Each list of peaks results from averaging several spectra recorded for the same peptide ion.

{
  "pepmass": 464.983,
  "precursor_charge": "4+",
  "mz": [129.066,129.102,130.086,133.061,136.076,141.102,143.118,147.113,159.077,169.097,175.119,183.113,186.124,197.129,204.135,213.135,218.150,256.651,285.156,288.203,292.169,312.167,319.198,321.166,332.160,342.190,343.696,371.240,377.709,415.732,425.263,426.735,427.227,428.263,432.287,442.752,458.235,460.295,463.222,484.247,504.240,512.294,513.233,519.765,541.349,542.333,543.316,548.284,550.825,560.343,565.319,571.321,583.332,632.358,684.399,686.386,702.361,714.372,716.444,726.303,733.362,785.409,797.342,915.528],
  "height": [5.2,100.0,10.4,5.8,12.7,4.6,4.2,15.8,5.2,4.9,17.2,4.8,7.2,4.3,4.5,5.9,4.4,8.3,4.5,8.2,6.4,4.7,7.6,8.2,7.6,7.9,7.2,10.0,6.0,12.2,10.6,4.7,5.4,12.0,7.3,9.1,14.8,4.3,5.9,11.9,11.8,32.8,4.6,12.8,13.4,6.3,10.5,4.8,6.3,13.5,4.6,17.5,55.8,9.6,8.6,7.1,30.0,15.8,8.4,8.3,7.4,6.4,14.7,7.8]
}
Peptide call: LKAEDM[+57.0215]AAANAMASHLR
Estimated confidence: weak, 40%
Alternative assignments: [+57.0215]-LKAEDMAAANAMASHLR - very weak, 35%; LK[+57.0215]AEDMAAANAMASHLR - very weak, 5%; something else - very weak, 20%
Positional isomers that this scan does not fully resolve.
Assignments, assuming the first: 175.119 y1 | 213.135 y3(2+) | 256.651 y4(2+) | 288.203 y2 | 292.169 y5(2+) | 425.263 y3 | 512.294 y4 | 565.319 y5-H2O | 583.332 y5 | 714.372 y6 | 785.409 y7

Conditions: Sample organism: Escherichia coli. The fragments were produced by HCD.